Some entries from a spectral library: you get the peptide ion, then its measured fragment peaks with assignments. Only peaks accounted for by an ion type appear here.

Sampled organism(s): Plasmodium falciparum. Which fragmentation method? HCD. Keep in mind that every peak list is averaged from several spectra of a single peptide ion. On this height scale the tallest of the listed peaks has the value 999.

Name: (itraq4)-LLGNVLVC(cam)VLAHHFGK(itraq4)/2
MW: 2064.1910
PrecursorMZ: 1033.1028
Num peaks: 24
110.071 69 Imm-H
145.108 178 cleaved tag
230.198 47 a1
258.193 108 b1
291.215 301 y1
348.237 352 y2
371.278 61 b2
428.299 85 b3
495.305 543 y3
514.347 97 a4
542.342 999 b4
613.416 223 a5
632.364 636 y4
641.411 819 b5
726.500 30 a6
754.495 359 b6
769.423 277 y5
840.461 181 y6
853.563 186 b7
953.545 116 y7
1013.594 54 b8
1052.613 49 y8
1212.644 109 y9
1311.713 97 y10
Estimated confidence: confident

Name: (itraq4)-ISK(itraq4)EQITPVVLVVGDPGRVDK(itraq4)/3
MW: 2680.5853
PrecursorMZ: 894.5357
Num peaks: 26
145.108 54 cleaved tag
169.134 41 int(PV-CO)
197.129 74 int(PV)
291.216 207 y1
296.198 75 int(PVV)
408.248 999 y6(2+)
437.767 111 b5(2+)
494.309 94 b6(2+)
525.280 147 int(PGRVD)
535.828 168 b7-H2O(2+)
544.834 253 b7(2+)
584.356 45 b8-H2O(2+)
593.360 112 b8(2+)
642.895 432 b9(2+)
692.429 391 b10(2+)
746.469 66 b4
748.971 186 b11(2+)
797.477 67 y14(2+)
815.489 673 y6
874.528 104 b5
987.540 109 y8
1070.653 65 b7-H2O
1086.605 146 y9
1088.662 108 b7
1196.201 91 b20(2+)
1298.759 52 y11
Estimated confidence: confident